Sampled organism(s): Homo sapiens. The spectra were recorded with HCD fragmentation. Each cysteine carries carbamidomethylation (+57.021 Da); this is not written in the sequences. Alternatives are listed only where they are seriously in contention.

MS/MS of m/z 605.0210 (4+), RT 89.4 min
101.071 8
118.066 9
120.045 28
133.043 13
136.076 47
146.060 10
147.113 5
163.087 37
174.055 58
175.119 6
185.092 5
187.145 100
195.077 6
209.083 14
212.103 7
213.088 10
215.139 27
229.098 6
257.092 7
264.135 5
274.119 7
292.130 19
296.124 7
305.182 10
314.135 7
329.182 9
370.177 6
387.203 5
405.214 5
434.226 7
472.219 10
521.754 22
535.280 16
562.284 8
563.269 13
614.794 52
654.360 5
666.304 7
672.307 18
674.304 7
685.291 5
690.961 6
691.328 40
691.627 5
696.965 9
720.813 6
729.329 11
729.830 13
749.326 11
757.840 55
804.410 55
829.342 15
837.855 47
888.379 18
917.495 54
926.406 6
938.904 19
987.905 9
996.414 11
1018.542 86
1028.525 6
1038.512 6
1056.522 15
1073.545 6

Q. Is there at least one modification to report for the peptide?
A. No modification to report.

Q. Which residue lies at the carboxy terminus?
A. R, that is, arginine.

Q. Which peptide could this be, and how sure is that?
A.
1. TINPDTTCGNDWVCEHRWR (confident, 99%)

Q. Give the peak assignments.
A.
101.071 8 unknown
118.066 9 unknown
120.045 28 unknown
133.043 13 C(cam) immonium
136.076 47 unknown
146.060 10 unknown
147.113 5 unknown
163.087 37 unknown
174.055 58 unknown
175.119 6 y1
185.092 5 unknown
187.145 100 a2
195.077 6 unknown
209.083 14 unknown
212.103 7 unknown
213.088 10 unknown
215.139 27 b2
229.098 6 unknown
257.092 7 unknown
264.135 5 unknown
274.119 7 unknown
292.130 19 unknown
296.124 7 internal-PDT-H2O
305.182 10 unknown
314.135 7 internal-PDT
329.182 9 b3
370.177 6 unknown
387.203 5 unknown
405.214 5 unknown
434.226 7 unknown
472.219 10 y6++
521.754 22 y7++
535.280 16 unknown
562.284 8 unknown
563.269 13 unknown
614.794 52 y8++
654.360 5 y4
666.304 7 unknown
672.307 18 y9++
674.304 7 unknown
685.291 5 unknown
690.961 6 unknown
691.328 40 unknown
691.627 5 unknown
696.965 9 y16+++
720.813 6 y10-NH3++
729.329 11 y10++
729.830 13 y10++ iso1
749.326 11 y11-NH3++
757.840 55 y11++
804.410 55 unknown
829.342 15 y12-NH3++
837.855 47 y12++
888.379 18 y13++
917.495 54 unknown
926.406 6 y6-NH3
938.904 19 y14++
987.905 9 y15-NH3++
996.414 11 y15++
1018.542 86 unknown
1028.525 6 unknown
1038.512 6 unknown
1056.522 15 unknown
1073.545 6 unknown

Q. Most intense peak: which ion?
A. m/z 187.145: a2, the first 2 residues (TI), charge 1+, minus CO.